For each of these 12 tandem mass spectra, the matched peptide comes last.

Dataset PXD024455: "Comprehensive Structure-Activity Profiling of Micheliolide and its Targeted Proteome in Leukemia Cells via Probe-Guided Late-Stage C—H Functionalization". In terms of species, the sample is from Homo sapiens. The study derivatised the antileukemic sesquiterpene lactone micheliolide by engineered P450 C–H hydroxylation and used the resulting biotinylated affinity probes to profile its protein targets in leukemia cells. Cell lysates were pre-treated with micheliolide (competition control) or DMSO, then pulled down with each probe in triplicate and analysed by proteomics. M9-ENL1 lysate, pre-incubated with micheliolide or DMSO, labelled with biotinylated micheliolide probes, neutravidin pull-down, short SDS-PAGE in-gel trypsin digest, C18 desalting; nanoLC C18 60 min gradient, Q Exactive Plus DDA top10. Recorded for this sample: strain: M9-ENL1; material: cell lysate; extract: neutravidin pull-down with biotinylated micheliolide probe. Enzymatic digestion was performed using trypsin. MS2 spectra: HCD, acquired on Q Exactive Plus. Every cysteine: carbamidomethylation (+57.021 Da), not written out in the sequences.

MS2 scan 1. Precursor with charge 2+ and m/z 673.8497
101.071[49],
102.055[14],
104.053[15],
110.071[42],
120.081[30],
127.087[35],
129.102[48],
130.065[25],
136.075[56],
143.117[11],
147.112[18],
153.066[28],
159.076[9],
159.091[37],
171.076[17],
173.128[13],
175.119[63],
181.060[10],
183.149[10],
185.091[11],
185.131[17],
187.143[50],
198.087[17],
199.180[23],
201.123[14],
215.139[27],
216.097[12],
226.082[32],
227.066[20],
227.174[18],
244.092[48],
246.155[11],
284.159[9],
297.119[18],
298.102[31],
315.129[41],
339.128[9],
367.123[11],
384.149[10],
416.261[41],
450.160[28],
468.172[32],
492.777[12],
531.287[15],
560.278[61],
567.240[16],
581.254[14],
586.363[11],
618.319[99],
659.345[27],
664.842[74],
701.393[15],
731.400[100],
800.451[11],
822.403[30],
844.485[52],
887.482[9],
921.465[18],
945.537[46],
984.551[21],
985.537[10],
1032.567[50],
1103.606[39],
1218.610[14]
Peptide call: QDASTLISDLQR
Confidence: 99%
Other contenders: -
Mods: none | Calculated mass: 1345.6838 Da | Bond coverage: 9 of 11 | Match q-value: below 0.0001 | From protein: E3 ubiquitin-protein ligase TRIM22 (TRIM22, Q8IYM9) | Organism: Homo sapiens
Fragment annotation: 731.400 is y6, 618.319 is y5, 664.842 is prec-18^2+, 175.119 is y1, 844.485 is y7, 187.143 is int TL-28, 1032.567 is y9, 101.071 is a1, 244.092 is b2, 945.537 is y8, 315.129 is b3, 416.261 is y3, 1103.606 is y10, 226.082 is b2-18, 298.102 is b3-17, 215.139 is int TL, 199.180 is int LI-28, 227.066 is b2-17, 297.119 is b3-18, 227.174 is int LI, 531.287 is y4, 201.123 is int IS, 173.128 is int IS-28, 216.097 is a2, 384.149 is b4-18, 159.076 is int AS

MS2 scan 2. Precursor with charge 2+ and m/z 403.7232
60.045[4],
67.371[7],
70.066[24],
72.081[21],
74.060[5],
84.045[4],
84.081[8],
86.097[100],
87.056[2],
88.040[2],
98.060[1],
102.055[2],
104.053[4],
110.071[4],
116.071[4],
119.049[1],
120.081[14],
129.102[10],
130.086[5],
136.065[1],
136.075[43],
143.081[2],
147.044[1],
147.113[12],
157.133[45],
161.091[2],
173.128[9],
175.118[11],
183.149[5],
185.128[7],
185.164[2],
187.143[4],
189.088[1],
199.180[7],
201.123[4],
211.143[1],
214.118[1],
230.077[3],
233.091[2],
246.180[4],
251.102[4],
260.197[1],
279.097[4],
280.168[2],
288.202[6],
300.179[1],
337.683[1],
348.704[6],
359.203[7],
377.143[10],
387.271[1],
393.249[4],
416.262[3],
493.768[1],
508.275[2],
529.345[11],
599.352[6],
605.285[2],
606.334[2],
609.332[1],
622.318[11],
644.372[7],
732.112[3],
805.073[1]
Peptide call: ALNDFVK
Confidence: 99%
Other contenders: -
Mods: none | Calculated mass: 805.4334 Da | Bond coverage: 5 of 6 | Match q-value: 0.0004 | From protein: Phosphatidylinositol 4,5-bisphosphate 3-kinase catalytic subunit delta isoform (PIK3CD, O00329) | Organism: Homo sapiens
Fragment annotation: 86.097 is imm L/I, 157.133 is a2, 72.081 is imm V, 120.081 is imm F, 147.113 is y1, 622.318 is y5, 129.102 is y1-18, 377.143 is int NDF, 84.081 is imm K-17, 185.128 is b2, 359.203 is y6-18^2+, 130.086 is y1-17, 393.249 is y3, 246.180 is y2, 230.077 is int ND, 508.275 is y4, 88.040 is imm D, 87.056 is imm N, 605.285 is y5-17

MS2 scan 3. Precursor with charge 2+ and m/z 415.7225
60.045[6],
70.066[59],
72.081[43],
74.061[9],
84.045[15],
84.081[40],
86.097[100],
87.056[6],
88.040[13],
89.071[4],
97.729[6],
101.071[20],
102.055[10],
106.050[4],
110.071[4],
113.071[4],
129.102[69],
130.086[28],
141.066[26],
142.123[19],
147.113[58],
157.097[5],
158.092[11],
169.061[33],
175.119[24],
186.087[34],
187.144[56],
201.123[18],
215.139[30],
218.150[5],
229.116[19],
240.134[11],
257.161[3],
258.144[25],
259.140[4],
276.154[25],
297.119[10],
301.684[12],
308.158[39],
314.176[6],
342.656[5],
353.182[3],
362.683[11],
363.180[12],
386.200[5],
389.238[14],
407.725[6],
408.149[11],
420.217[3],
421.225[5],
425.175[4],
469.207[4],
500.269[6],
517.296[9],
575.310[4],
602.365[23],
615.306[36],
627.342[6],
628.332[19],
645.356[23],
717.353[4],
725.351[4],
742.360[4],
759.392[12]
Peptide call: ANQQLEK
Confidence: 99%
Other contenders: -
Mods: none | Calculated mass: 829.4294 Da | Bond coverage: 6 of 6 | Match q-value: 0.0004 | From protein: Ras GTPase-activating-like protein IQGAP2 (IQGAP2, Q13576) | Organism: Homo sapiens
Fragment annotation: 86.097 is imm L/I, 129.102 is y1-18, 147.113 is y1, 84.081 is imm K-17, 186.087 is b2, 169.061 is b2-17, 130.086 is y1-17, 276.154 is y2, 258.144 is y2-18, 645.356 is y5, 101.071 is imm Q, 628.332 is y5-17, 84.045 is imm E-18, 389.238 is y3, 759.392 is y6, 158.092 is a2, 297.119 is b3-17, 102.055 is imm E, 517.296 is y4, 314.176 is y5-18^2+, 500.269 is y4-17, 627.342 is y5-18, 87.056 is imm N, 425.175 is b4-17

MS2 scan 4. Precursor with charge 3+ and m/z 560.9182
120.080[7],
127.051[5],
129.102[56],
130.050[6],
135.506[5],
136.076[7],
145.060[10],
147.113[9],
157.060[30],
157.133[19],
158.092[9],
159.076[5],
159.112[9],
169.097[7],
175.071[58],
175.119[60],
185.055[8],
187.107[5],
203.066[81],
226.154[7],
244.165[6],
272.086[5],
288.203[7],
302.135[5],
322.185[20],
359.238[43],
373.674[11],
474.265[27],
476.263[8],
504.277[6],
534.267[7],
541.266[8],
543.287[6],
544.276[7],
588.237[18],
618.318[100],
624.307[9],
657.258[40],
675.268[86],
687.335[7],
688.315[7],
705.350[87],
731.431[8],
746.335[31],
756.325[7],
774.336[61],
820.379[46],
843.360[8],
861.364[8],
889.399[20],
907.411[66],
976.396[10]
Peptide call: DSGRGDSVSDSGSDALR
Confidence: 99%
Other contenders: -
Mods: none | Calculated mass: 1679.7347 Da | Bond coverage: 11 of 16 | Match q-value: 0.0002 | From protein: Programmed cell death protein 4 (PDCD4, Q53EL6) | Organism: Homo sapiens
Fragment annotation: 618.318 is y6, 705.350 is y7, 675.268 is b7, 203.066 is b2, 907.411 is y9, 774.336 is b8, 175.119 is y1, 175.071 is a2, 820.379 is y8, 359.238 is y3, 657.258 is b7-18, 474.265 is y4, 889.399 is y9-18, 588.237 is b6, 976.396 is b10, 145.060 is int SG, 159.112 is int SV-28, 158.092 is y1-17, 843.360 is b9-18, 861.364 is b9, 185.055 is b2-18, 544.276 is y5-17, 169.097 is int SV-18, 288.203 is y2, 756.325 is b8-18, 687.335 is y7-18, 543.287 is y5-18, 187.107 is int SV, 302.135 is int DSV, 127.051 is int SG-18

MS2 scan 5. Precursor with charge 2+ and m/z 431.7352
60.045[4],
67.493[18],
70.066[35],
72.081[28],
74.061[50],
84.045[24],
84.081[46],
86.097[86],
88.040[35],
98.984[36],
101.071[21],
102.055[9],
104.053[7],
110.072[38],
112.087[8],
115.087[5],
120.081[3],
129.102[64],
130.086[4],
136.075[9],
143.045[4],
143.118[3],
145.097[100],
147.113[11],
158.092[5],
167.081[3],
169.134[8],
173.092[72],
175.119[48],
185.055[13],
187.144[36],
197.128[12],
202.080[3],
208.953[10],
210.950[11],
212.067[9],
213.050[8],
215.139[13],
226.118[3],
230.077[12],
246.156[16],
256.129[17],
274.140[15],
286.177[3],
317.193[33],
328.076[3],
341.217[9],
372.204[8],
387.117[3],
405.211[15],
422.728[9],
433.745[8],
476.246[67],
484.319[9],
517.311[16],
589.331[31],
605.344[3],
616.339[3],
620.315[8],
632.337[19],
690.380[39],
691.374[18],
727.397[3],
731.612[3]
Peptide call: TATIATER
Confidence: 99%
Other contenders: -
Mods: none | Calculated mass: 861.4556 Da | Bond coverage: 5 of 7 | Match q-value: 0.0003 | From protein: DNA-binding protein SATB1 (SATB1, Q01826) | Organism: Homo sapiens
Fragment annotation: 145.097 is a2, 86.097 is imm L/I, 173.092 is b2, 476.246 is y4, 74.061 is a1, 175.119 is y1, 690.380 is y6, 187.144 is int TI-28, 589.331 is y5, 84.045 is imm E-18, 256.129 is b3-18, 405.211 is y3, 274.140 is b3, 215.139 is int TI, 197.128 is int TI-18, 102.055 is imm E, 422.728 is prec-18^2+, 372.204 is y7-18^2+, 112.087 is imm R-17, 158.092 is y1-17, 286.177 is int ATI

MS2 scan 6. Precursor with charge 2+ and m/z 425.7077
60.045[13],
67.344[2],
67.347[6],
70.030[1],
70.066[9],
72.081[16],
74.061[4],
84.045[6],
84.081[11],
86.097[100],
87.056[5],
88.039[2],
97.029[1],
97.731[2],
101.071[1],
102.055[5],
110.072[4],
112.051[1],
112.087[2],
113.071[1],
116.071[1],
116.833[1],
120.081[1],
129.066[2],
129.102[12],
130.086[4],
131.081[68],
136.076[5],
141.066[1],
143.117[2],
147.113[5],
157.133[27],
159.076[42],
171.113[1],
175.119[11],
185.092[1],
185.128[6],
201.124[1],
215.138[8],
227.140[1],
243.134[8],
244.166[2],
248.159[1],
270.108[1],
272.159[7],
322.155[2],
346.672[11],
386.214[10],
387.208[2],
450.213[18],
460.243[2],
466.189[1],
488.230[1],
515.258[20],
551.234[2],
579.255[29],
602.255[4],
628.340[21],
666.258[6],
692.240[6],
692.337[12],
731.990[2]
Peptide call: SALEQM(+15.99)R
Confidence: 98%
Other contenders: -
Mods: oxidation on M6 | Calculated mass: 849.4015 Da | Bond coverage: 5 of 6 | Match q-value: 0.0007 | From protein: Cytoplasmic dynein 1 heavy chain 1 (DYNC1H1, Q14204) | Organism: Homo sapiens
Fragment annotation: 86.097 is imm L/I, 131.081 is a2, 159.076 is b2, 579.255 is y4, 157.133 is int AL-28, 628.340 is y5-64, 515.258 is y4-64, 450.213 is y3, 60.045 is a1, 692.337 is y5, 346.672 is y5^2+, 175.119 is y1, 386.214 is y3-64, 215.138 is int LE-28, 243.134 is int LE, 272.159 is b3, 185.128 is int AL, 84.045 is imm E-18, 102.055 is imm E, 322.155 is y2, 244.166 is a3, 112.087 is imm R-17, 141.066 is b2-18, 101.071 is imm Q

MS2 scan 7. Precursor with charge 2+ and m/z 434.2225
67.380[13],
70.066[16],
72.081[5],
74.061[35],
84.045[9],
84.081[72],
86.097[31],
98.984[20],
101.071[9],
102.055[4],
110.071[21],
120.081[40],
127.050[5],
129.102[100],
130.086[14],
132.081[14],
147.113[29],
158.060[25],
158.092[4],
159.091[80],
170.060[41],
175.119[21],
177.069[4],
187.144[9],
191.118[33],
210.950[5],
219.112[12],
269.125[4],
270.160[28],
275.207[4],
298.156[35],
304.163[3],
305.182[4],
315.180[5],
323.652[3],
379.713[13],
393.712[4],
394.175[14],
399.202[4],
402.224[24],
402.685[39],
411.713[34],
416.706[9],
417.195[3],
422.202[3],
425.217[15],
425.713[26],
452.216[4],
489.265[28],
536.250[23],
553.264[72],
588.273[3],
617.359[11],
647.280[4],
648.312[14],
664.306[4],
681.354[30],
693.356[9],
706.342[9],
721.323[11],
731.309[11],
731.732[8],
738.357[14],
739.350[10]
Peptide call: WKTM(+15.99)SAK
Confidence: 99%
Other contenders: -
Mods: oxidation on M4 | Calculated mass: 866.4320 Da | Bond coverage: 5 of 6 | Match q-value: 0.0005
Fragment annotation: 129.102 is y1-18, 159.091 is imm W, 84.081 is imm K-17, 553.264 is y5, 298.156 is b2-17, 74.061 is imm T, 681.354 is y6, 147.113 is y1, 489.265 is y5-64, 425.713 is prec-17^2+, 402.224 is prec-64^2+, 425.217 is prec-18^2+, 130.086 is y1-17, 617.359 is y6-64, 721.323 is b6, 315.180 is b2, 452.216 is y4, 305.182 is y3, 399.202 is b3-17

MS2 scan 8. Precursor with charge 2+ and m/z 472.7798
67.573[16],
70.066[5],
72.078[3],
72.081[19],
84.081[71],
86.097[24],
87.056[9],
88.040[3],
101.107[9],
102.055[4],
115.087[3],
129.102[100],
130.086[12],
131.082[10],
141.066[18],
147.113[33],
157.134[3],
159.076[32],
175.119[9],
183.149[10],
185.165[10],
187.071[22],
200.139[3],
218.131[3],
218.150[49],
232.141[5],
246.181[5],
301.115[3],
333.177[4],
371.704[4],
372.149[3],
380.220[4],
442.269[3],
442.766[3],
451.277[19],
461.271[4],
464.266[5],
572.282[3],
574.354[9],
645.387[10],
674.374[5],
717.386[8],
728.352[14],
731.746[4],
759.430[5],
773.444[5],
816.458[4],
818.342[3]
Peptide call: KAIGNKDAK
Confidence: 99%
Other contenders: -
Mods: none | Calculated mass: 943.5451 Da | Bond coverage: 6 of 8 | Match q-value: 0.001 | From protein: Sorting nexin-29 (SNX29, Q8TEQ0) | Organism: Homo sapiens
Fragment annotation: 129.102 is y1-18, 84.081 is imm K-17, 218.150 is y2, 147.113 is y1, 86.097 is imm L/I, 130.086 is y1-17, 101.107 is a1, 87.056 is imm N, 464.266 is prec-17^2+, 333.177 is y3, 816.458 is y8, 461.271 is y4, 88.040 is imm D, 200.139 is b2

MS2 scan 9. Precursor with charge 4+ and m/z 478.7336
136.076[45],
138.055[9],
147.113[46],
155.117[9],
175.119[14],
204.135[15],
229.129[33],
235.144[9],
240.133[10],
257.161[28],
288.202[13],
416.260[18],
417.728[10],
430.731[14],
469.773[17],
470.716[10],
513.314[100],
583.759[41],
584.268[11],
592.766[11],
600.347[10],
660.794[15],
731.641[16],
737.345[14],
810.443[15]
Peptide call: EKKEESHSNDQSPQIR
Confidence: 90%
Other contenders: -
Mods: none | Calculated mass: 1910.9082 Da | Bond coverage: 6 of 15 | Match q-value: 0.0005 | From protein: Echinoderm microtubule-associated protein-like 4 (EML4, Q9HC35) | Organism: Homo sapiens
Fragment annotation: 513.314 is y4, 583.759 is b10-18^2+, 257.161 is y4^2+, 416.260 is y3, 175.119 is y1, 288.202 is y2, 592.766 is b10^2+, 240.133 is b2-18, 600.347 is y5

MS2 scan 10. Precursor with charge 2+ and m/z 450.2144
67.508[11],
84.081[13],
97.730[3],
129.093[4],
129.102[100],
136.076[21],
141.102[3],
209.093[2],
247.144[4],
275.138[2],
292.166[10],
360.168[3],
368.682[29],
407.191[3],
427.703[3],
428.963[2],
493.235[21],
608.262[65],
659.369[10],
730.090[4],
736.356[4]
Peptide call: YKDSSSGR
Confidence: 90%
Other contenders: -
Mods: none | Calculated mass: 898.4145 Da | Bond coverage: 3 of 7 | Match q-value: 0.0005 | From protein: SWI/SNF-related matrix-associated actin-dependent regulator of chromatin subfamily A member 4 (SMARCA4, P51532) | Organism: Homo sapiens
Fragment annotation: 608.262 is y6, 368.682 is y7^2+, 136.076 is imm Y, 493.235 is y5, 84.081 is imm K-17, 292.166 is b2, 736.356 is y7, 360.168 is y7-17^2+, 407.191 is b3, 275.138 is b2-17

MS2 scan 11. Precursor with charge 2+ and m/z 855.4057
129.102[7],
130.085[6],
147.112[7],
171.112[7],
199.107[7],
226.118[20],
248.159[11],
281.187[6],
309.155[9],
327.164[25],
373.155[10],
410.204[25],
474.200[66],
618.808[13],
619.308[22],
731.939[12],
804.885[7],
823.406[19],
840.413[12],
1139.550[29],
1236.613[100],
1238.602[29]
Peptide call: TPQM(+15.99)PPTTPSSSSFTK
Confidence: 99%
Other contenders: -
Mods: oxidation on M4 | Calculated mass: 1708.7978 Da | Bond coverage: 8 of 15 | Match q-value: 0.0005 | From protein: Pyrin and HIN domain-containing protein 1 (PYHIN1, Q6K0P9) | Organism: Homo sapiens
Fragment annotation: 1236.613 is y12, 474.200 is b4, 1139.550 is y11, 410.204 is b4-64, 327.164 is b3, 226.118 is int PQ, 823.406 is prec-64^2+, 618.808 is y12^2+, 840.413 is y8, 248.159 is y2, 373.155 is int PQM(+15.99), 309.155 is b3-18, 804.885 is y15^2+, 129.102 is y1-18, 199.107 is b2, 171.112 is a2, 147.112 is y1, 130.085 is y1-17

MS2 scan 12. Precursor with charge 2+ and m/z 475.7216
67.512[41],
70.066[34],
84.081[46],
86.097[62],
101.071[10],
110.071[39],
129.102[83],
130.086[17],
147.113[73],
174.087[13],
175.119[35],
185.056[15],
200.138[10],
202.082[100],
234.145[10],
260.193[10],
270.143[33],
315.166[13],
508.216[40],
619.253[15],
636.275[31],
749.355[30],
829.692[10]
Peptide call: SNLQNCSK
Confidence: 99%
Other contenders: -
Mods: only the fixed ones | Calculated mass: 949.4287 Da | Bond coverage: 5 of 7 | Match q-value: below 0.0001 | From protein: DNA polymerase delta subunit 3 (POLD3, Q15054) | Organism: Homo sapiens
Fragment annotation: 202.082 is b2, 129.102 is y1-18, 147.113 is y1, 86.097 is imm L/I, 84.081 is imm K-17, 508.216 is y4, 636.275 is y5, 749.355 is y6, 130.086 is y1-17, 619.253 is y5-17, 185.056 is b2-17, 315.166 is b3, 174.087 is a2, 234.145 is y2, 101.071 is imm Q